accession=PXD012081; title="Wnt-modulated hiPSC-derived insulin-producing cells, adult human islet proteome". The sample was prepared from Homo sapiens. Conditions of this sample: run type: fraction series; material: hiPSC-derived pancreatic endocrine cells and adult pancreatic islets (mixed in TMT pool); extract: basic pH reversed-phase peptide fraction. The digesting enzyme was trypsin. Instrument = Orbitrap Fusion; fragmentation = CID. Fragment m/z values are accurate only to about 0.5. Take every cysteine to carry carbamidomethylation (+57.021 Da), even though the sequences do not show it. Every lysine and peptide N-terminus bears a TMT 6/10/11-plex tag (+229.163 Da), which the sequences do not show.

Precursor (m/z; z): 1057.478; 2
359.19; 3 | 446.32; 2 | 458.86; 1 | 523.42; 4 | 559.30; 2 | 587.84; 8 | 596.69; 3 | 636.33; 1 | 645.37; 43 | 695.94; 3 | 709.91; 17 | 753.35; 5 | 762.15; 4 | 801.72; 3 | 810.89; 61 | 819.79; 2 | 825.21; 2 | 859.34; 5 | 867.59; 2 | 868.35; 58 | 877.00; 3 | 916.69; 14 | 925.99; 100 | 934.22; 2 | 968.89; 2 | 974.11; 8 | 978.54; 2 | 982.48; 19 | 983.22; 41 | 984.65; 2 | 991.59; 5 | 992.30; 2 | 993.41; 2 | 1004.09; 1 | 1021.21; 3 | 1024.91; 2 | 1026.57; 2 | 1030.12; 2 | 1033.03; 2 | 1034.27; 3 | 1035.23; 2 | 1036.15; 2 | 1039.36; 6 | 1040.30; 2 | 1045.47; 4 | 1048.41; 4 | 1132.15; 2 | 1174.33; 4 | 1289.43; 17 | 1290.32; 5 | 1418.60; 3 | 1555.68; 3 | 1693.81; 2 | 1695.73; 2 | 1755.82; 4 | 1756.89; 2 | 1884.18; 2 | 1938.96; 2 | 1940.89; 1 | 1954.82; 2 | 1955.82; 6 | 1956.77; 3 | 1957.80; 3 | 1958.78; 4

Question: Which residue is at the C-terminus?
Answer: M (methionine).

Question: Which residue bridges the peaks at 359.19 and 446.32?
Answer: Peak-to-peak difference 87.13; matches serine (S), residue mass 87.03.

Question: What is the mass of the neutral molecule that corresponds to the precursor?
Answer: (m/z − 1.00728) × 2 = 2112.941 Da.

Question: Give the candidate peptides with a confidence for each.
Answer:
1. ESLKEEDESDDDNM [99%]

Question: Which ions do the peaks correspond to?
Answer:
- 359.19: b1
- 446.32: b2
- 645.37: b7^2
- 695.94: y6
- 709.91: b8^2
- 753.35: b9^2
- 810.89: b10^2
- 868.35: b11^2
- 916.69: b4
- 925.99: b12^2
- 974.11: b13-18^2
- 983.22: b13^2
- 1045.47: b5
- 1048.41: parent-18^2
- 1174.33: b6
- 1289.43: b7
- 1290.32: b7 isotope
- 1418.60: b8
- 1555.68: y11
- 1755.82: y13
- 1756.89: y13 isotope

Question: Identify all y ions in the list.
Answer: y6, y11 and y13.

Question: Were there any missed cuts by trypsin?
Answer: 1, C-terminal to K4.

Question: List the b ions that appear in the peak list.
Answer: b1, b2, b4, b5, b6, b7, b8, b9, b10, b11, b12 and b13.